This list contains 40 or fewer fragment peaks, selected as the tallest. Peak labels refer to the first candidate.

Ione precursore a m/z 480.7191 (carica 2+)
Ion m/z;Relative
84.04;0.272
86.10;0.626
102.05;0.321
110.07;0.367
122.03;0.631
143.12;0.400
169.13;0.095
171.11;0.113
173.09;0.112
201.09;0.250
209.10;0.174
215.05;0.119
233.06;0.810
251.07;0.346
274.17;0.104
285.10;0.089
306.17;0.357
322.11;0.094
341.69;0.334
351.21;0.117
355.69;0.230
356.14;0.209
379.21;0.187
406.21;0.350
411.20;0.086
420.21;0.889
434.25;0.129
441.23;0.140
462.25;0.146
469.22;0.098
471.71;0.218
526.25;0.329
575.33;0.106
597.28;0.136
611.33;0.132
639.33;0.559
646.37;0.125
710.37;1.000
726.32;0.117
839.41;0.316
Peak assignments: immonium E-H2O 84.04, immonium L/I 86.10, immonium E 102.05, immonium H 110.07, y1 122.03, a2 143.12, b2 171.11, internal-AE-CO 173.09, internal-AE 201.09, internal-AH 209.10, y2-H2O 233.06, y2 251.07, internal-HM(+15.99) 285.10, y3 322.11, a4 351.21, b7++ 355.69, internal-AHM(+15.99) 356.14, b4 379.21, b8-H2O++ 411.20, b8++ 420.21, b5-CH4SO 462.25, internal-LAHM(+15.99) 469.22, parent-H2O++ 471.71, b5 526.25, b6-CH4SO 575.33, a6 611.33, b6 639.33, b7-CH4SO 646.37, b7 710.37, y7-CH4SO 726.32, b8 839.41
Best match: GLAHM(+15.99)IAEC - 99%
Molecular formula: C39H65N11O13S2; Monoisotopic mass: 959.4205 Da; Matched intensity: 84%; Backbone bonds with an ion: 6 of 8; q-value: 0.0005; Source protein: Rho GTPase-activating protein 7 (DLC1, Q96QB1); Protein's organism: Homo sapiens; Stretches of unproven order: G1-L2, A3-H4

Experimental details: The sample was taken from Homo sapiens. Experimental condition: run type: fraction series; strain: SK-N-MC expressing HLA-A*02:01; material: cells; health: Ewing sarcoma; treatment: interferon gamma; dose: 100 IU/mL; time: 24 h; extract: HLA class I peptides (bb7.2 immunoprecipitation); fraction: 2. No protease step here; the peptides were measured undigested. Tandem mass spectra were obtained on Orbitrap Fusion by means of HCD fragmentation.